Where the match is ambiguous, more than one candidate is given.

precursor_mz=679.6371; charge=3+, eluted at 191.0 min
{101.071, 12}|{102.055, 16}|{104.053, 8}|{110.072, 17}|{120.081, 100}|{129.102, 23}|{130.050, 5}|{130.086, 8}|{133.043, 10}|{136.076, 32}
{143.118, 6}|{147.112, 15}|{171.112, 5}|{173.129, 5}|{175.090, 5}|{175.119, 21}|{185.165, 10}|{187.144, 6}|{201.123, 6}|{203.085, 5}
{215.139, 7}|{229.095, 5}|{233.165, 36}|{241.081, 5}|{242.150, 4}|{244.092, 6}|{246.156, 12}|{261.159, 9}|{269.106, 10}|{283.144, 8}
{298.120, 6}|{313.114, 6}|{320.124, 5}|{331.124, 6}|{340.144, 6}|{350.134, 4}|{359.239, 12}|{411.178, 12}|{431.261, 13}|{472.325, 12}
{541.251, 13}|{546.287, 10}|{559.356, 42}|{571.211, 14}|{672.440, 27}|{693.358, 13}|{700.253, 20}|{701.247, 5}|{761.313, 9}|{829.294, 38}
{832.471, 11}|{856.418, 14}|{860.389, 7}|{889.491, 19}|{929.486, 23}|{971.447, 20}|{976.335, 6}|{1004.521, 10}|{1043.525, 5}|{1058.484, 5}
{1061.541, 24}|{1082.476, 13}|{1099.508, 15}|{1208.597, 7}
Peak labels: 175.119 [y1] | 246.156 [y2] | 359.239 [y3] | 472.325 [y4] | 559.356 [y5] | 672.440 [y6] | 832.471 [y7] | 889.491 [y8] | 1004.521 [y9] | 1061.541 [y10] | 1208.597 [y11] | 269.106 [b2] | 340.144 [b3] | 411.178 [b4] | 571.211 [b5] | 700.253 [b6] | 829.294 [b7] | 1043.525 [y10-18] | 173.129 [int(LS-28)] | 175.090 [int(MA-28)] | 201.123 [int(LS)] | 203.085 [int(MA)] | 320.124 [int(FGD)] | 102.055 [imm. E] | 104.053 [imm. M] | 110.072 [imm. H] | 120.081 [imm. F] | 133.043 [imm. C(cam)]
Putative peptide: HMAAC(+57.02)EEFGDGC(+57.02)LSLLAR (prob. 0.99)
Calculated monoisotopic mass: 2035.8914 Da; Precursor mass error: -0.9 ppm; Share of listed intensity explained: 55%; Bond coverage: 16 of 17; Protein: Tetratricopeptide repeat protein 12 (TTC12, Q9H892); Position in protein: 467-484

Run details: The biological source of the sample is Homo sapiens. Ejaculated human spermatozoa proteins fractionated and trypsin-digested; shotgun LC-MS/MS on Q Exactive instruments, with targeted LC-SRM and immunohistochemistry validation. Sample conditions: material: ejaculated spermatozoa. Peptides were generated by digestion with trypsin. Acquired with HCD fragmentation.